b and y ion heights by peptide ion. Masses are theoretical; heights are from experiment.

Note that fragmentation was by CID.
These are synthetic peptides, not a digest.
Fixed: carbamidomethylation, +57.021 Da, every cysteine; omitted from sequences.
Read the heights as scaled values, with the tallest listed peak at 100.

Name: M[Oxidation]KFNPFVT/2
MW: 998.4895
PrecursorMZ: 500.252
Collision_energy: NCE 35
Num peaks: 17
219.134 3 y(2)
269.128 1 b(4)++
276.138 1 b(2)
317.655 1 b(5)++
366.202 1 y(3)
391.189 18 b(6)++
423.206 1 b(3)
426.734 6 y(7)++
440.723 100 b(7)++
463.255 4 y(4)
537.249 4 b(4)
577.298 1 y(5)
634.302 1 b(5)
724.366 1 y(6)
781.370 13 b(6)
852.461 1 y(7)
880.439 5 b(7)

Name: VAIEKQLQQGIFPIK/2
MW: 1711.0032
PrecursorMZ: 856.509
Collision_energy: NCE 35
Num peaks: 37
260.197 2 y(2)
284.197 6 b(3)
357.250 82 y(3)
413.239 18 b(4)
504.318 80 y(4)
519.801 1 b(9)++
522.316 1 y(9)++
541.334 14 b(5)
548.311 6 b(10)++
586.345 5 y(10)++
604.854 7 b(11)++
617.402 8 y(5)
650.393 47 y(11)++
669.393 64 b(6)
674.424 48 y(6)
678.388 7 b(12)++
714.914 37 y(12)++
726.914 12 b(13)++
771.456 26 y(13)++
782.477 38 b(7)
783.456 19 b(14)++
802.482 38 y(7)
806.975 15 y(14)++
910.536 26 b(8)
930.541 49 y(8)
1038.594 25 b(9)
1043.625 78 y(9)
1095.616 9 b(10)
1171.683 100 y(10)
1208.700 64 b(11)
1299.778 25 y(11)
1355.768 85 b(12)
1428.821 13 y(12)
1452.821 1 b(13)
1541.905 2 y(13)
1565.905 10 b(14)
1612.942 1 y(14)

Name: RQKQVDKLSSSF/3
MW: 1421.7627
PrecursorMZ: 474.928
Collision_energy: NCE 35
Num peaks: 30
143.087 1 b(2)++
166.086 20 y(1)
207.135 2 b(3)++
253.118 9 y(2)
271.164 2 b(4)++
285.167 4 b(2)
320.698 6 b(5)++
340.150 1 y(3)
378.212 5 b(6)++
392.198 2 y(7)++
413.262 21 b(3)
427.182 1 y(4)
442.259 6 b(7)++
498.801 5 b(8)++
505.761 3 y(9)++
540.266 1 y(5)
541.320 3 b(4)
542.317 15 b(9)++
569.809 1 y(10)++
585.833 27 b(10)++
629.349 100 b(11)++
640.389 3 b(5)
668.361 4 y(6)
755.416 3 b(6)
783.388 10 y(7)
882.457 6 y(8)
883.511 2 b(7)
996.595 1 b(8)
1010.515 1 y(9)
1083.627 1 b(9)

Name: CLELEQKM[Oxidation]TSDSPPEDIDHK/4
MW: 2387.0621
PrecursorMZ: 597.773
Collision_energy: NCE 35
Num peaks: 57
200.103 1 y(3)++
256.645 7 y(4)++
274.122 20 b(2)
284.172 15 y(2)
285.140 6 y(7)+++
314.158 5 y(5)++
317.491 1 y(8)+++
346.501 3 y(9)+++
378.680 3 y(6)++
399.199 8 y(3)
403.165 35 b(3)
413.854 5 y(11)+++
427.206 9 y(7)++
447.537 5 y(12)+++
451.226 4 b(7)++
475.733 61 y(8)++
496.549 8 y(13)+++
512.283 24 y(4)
516.249 19 b(4)
519.249 85 y(9)++
524.744 7 b(8)++
539.247 18 y(14)+++
575.268 26 b(9)++
581.933 66 y(15)+++
618.784 11 b(10)++
620.278 15 y(11)++
624.948 10 y(16)+++
627.310 22 y(5)
645.291 32 b(5)
662.642 42 y(17)+++
670.802 22 y(12)++
676.297 20 b(11)++
705.656 100 y(18)+++
719.813 58 b(12)++
743.351 8 y(19)+++
744.320 24 y(13)++
756.352 17 y(6)
768.339 3 b(13)++
773.350 14 b(6)
808.367 4 y(14)++
816.866 6 b(14)++
853.405 73 y(7)
872.396 6 y(15)++
881.387 3 b(15)++
901.445 9 b(7)
936.918 1 y(16)++
950.458 14 y(8)
993.460 3 y(17)++
1037.490 4 y(9)
1048.480 4 b(8)
1121.486 1 b(19)++
1149.528 1 b(9)
1152.517 1 y(10)
1236.560 1 b(10)
1239.549 1 y(11)
1351.587 1 b(11)
1438.619 1 b(12)

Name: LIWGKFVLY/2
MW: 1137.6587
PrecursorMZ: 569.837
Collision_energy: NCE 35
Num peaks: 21
182.081 11 y(1)
227.175 28 b(2)
295.165 17 y(2)
335.202 1 y(5)++
373.223 1 b(6)++
394.234 1 y(3)
413.255 6 b(3)
422.758 2 b(7)++
456.753 40 y(7)++
470.276 4 b(4)
479.300 12 b(8)++
513.295 2 y(8)++
541.302 12 y(4)
598.371 2 b(5)
669.397 3 y(5)
726.419 17 y(6)
745.440 1 b(6)
844.508 27 b(7)
912.498 100 y(7)
957.592 37 b(8)
1025.582 1 y(8)

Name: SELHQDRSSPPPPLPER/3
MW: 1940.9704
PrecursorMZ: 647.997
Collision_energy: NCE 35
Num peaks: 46
201.111 1 y(3)++
217.082 3 b(2)
234.116 1 b(4)++
298.145 1 b(5)++
304.162 1 y(2)
306.179 2 y(5)++
330.166 1 b(3)
354.706 25 y(6)++
355.659 2 b(6)++
401.214 4 y(3)
403.232 17 y(7)++
433.709 2 b(7)++
451.758 100 y(8)++
467.225 4 b(4)
477.225 2 b(8)++
495.274 2 y(9)++
514.298 3 y(4)
520.741 20 b(9)++
538.790 28 y(10)++
569.268 15 b(10)++
595.283 6 b(5)
611.351 22 y(5)
616.841 9 y(11)++
617.794 34 b(11)++
666.321 6 b(12)++
674.354 14 y(12)++
708.404 49 y(6)
710.310 6 b(6)
714.847 1 b(13)++
738.384 32 y(13)++
771.389 4 b(14)++
805.457 37 y(7)
806.913 35 y(14)++
819.915 1 b(15)++
863.455 15 y(15)++
866.411 2 b(7)
884.437 6 b(16)++
902.509 16 y(8)
953.444 3 b(8)
989.541 1 y(9)
1040.476 36 b(9)
1076.573 2 y(10)
1137.528 2 b(10)
1232.675 1 y(11)
1234.581 1 b(11)
1541.771 1 b(14)

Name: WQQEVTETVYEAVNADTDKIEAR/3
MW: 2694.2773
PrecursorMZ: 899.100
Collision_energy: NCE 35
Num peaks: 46
315.145 6 b(2)
366.206 1 y(6)++
375.199 1 y(3)
416.730 1 y(7)++
443.204 2 b(3)
474.243 1 y(8)++
488.283 1 y(4)
509.762 1 y(9)++
566.783 1 y(10)++
572.246 3 b(4)
616.318 3 y(11)++
616.378 3 y(5)
651.836 1 y(12)++
671.315 5 b(5)
716.357 3 y(13)++
731.405 1 y(6)
772.362 2 b(6)
797.889 4 y(14)++
832.452 4 y(7)
847.423 7 y(15)++
947.479 3 y(8)
962.468 11 y(17)++
1002.453 1 b(8)
1012.992 48 y(18)++
1018.516 2 y(9)
1062.526 30 y(19)++
1101.521 1 b(9)
1104.508 1 b(19)++
1127.048 29 y(20)++
1132.559 8 y(10)
1161.050 2 b(20)++
1191.077 100 y(21)++
1225.572 2 b(21)++
1231.628 2 y(11)
1255.106 3 y(22)++
1261.090 2 b(22)++
1264.584 1 b(10)
1302.665 1 y(12)
1393.627 5 b(11)
1431.707 1 y(13)
1464.664 1 b(12)
1563.733 1 b(13)
1594.771 1 y(14)
1693.839 1 y(15)
1748.813 1 b(15)
1794.887 1 y(16)

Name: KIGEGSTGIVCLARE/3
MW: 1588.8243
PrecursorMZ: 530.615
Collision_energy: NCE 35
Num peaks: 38
148.060 1 y(1)
150.108 1 b(3)++
188.103 1 y(3)++
242.186 1 b(2)
243.140 1 b(5)++
244.645 2 y(4)++
299.208 1 b(3)
304.162 17 y(2)
324.660 15 y(5)++
337.179 1 b(7)++
365.690 2 b(8)++
374.195 28 y(6)++
375.199 27 y(3)
422.232 10 b(9)++
428.250 2 b(4)
430.737 1 y(7)++
471.766 29 b(10)++
485.272 1 b(5)
488.283 20 y(4)
509.771 1 y(9)++
551.782 12 b(11)++
572.304 2 b(6)
581.798 1 y(11)++
608.324 25 b(12)++
643.842 11 b(13)++
646.319 1 y(12)++
648.313 43 y(5)
673.352 3 b(7)
721.893 100 b(14)++
730.373 8 b(8)
731.372 4 y(14)++
747.382 15 y(6)
843.457 20 b(9)
860.466 1 y(7)
917.487 1 y(8)
942.525 7 b(10)
1102.556 1 b(11)
1215.640 1 b(12)

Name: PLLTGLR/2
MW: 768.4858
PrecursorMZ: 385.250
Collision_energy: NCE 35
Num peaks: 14
175.119 6 y(1)
211.144 36 b(2)
223.640 1 y(4)++
280.182 1 y(5)++
288.203 1 y(2)
324.228 12 b(3)
336.724 1 y(6)++
345.224 10 y(3)
425.276 4 b(4)
446.272 30 y(4)
482.297 1 b(5)
559.356 100 y(5)
595.381 1 b(6)
672.440 11 y(6)